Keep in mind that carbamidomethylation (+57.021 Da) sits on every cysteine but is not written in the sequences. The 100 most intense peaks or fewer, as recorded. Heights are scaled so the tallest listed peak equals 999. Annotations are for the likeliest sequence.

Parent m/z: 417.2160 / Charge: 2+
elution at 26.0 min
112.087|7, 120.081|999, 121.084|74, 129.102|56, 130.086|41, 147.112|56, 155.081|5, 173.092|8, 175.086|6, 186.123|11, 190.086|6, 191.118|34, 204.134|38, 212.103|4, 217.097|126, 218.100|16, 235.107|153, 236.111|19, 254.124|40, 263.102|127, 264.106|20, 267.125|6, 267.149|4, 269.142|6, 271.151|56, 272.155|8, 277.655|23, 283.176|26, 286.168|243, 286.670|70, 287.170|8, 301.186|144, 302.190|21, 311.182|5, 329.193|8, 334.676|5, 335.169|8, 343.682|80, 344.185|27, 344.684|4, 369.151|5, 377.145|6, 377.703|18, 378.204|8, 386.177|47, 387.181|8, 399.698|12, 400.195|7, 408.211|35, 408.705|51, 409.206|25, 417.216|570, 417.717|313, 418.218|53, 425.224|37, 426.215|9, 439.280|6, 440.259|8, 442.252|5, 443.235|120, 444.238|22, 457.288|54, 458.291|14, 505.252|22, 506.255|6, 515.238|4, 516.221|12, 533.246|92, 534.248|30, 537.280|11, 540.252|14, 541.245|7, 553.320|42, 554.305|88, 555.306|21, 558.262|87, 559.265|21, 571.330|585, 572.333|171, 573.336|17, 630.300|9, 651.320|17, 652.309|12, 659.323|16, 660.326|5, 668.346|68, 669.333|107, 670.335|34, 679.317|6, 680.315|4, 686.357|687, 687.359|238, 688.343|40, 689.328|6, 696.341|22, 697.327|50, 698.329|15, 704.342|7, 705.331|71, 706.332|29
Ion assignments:
m/z 147.112: y_1
m/z 204.134: y_2
m/z 301.186: y_3
m/z 457.288: y_4
m/z 571.330: y_5
m/z 286.168: y_5^2
m/z 686.357: y_6
m/z 343.682: y_6^2
m/z 263.102: b_2
m/z 377.145: b_3
m/z 533.246: b_4
m/z 267.125: b_4^2
m/z 630.300: b_5
m/z 129.102: y_1-H2O
m/z 130.086: y_1-NH3
m/z 186.123: y_2-H2O
m/z 283.176: y_3-H2O
m/z 439.280: y_4-H2O
m/z 440.259: y_4-NH3
m/z 554.305: y_5-NH3
m/z 277.655: y_5-NH3^2
m/z 668.346: y_6-H2O
m/z 669.333: y_6-NH3
m/z 334.676: y_6-H2O^2
m/z 335.169: y_6-NH3^2
m/z 515.238: b_4-H2O
m/z 516.221: b_4-NH3
m/z 235.107: a_2
m/z 505.252: a_4
m/z 408.211: prec-H2O^2
m/z 408.705: prec-NH3^2
m/z 417.216: prec^2
m/z 155.081: internal PG
m/z 271.151: internal NR
m/z 311.182: internal RPG
m/z 386.177: internal DNR
m/z 425.224: internal NRPG
m/z 112.087: imm R-NH3
m/z 120.081: imm F
m/z 121.084: imm F iso1
m/z 236.111: a_2 iso1
m/z 264.106: b_2 iso1
m/z 272.155: internal NR iso1
m/z 286.670: y_5^2 iso1
m/z 287.170: y_5^2 iso2
m/z 302.190: y_3 iso1
m/z 344.185: y_6^2 iso1
m/z 344.684: y_6^2 iso2
m/z 387.181: internal DNR iso1
m/z 409.206: prec-NH3^2 iso1
m/z 417.717: prec^2 iso1
m/z 418.218: prec^2 iso2
m/z 458.291: y_4 iso1
m/z 506.255: a_4 iso1
m/z 534.248: b_4 iso1
m/z 555.306: y_5-NH3 iso1
m/z 572.333: y_5 iso1
m/z 573.336: y_5 iso2
m/z 670.335: y_6-NH3 iso1
m/z 687.359: y_6 iso1
Best candidate: FDNRPGK 0.99
Chemical formula: C36H56N12O11; Monoisotopic mass: 832.4192 Da; Precursor mass error: -2.0 ppm; Explained intensity: 86%; Cleavages seen: 6 of 6; Taxon: Homo sapiens; Neutral mass: 832.417 Da; Order taken from the database: none

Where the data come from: Biological source: Homo sapiens. The technique used to fragment the peptides was HCD.